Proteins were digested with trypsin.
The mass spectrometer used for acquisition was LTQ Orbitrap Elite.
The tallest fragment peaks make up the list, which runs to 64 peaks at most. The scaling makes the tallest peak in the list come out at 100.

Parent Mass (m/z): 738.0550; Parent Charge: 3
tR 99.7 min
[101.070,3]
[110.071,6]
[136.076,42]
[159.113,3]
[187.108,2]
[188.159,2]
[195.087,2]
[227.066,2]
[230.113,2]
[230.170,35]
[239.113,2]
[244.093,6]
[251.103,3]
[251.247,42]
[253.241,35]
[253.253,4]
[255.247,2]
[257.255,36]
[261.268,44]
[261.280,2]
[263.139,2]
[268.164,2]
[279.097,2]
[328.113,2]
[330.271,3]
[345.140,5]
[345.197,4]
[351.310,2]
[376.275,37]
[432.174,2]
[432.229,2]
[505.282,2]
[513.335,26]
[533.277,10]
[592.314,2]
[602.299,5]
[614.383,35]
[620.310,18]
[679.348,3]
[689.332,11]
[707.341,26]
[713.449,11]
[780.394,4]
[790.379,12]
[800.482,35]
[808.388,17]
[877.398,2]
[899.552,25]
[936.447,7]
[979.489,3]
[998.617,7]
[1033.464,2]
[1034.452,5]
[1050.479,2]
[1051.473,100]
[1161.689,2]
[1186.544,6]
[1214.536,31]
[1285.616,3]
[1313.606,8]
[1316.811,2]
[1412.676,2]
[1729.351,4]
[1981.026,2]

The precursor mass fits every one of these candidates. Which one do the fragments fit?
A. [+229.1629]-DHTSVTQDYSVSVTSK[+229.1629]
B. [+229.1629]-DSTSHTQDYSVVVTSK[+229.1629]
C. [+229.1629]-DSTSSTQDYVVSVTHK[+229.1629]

Select C ([+229.1629]-DSTSSTQDYVVSVTHK[+229.1629]).

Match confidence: 0.99
Ions assigned:
1051.473	b8
136.076	imm(Y)
376.275	y1
800.482	y5
230.170	tag ion
614.383	y3
1214.536	b9
513.335	y2
707.341	b5
899.552	y6
620.310	b4
808.388	b6
790.379	b6-H2O
689.332	b5-H2O
713.449	y4
533.277	b3
1313.606	b10
936.447	b7
998.617	y7
1186.544	a9
244.093	int. QD
110.071	imm(H)
1034.452	b8-NH3
345.140	int. TQD
602.299	b4-H2O
780.394	a6
345.197	b1
159.113	int. VS-CO
679.348	a5
251.103	int. DY-CO
1285.616	a10
101.070	imm(Q)
230.113	int. TQ
432.174	int. STQD
1033.464	b8-H2O
432.229	b2
1412.676	b11
592.314	a4
239.113	int. TH
279.097	int. DY
263.139	int. YV
187.108	int. VS
1161.689	y8
505.282	a3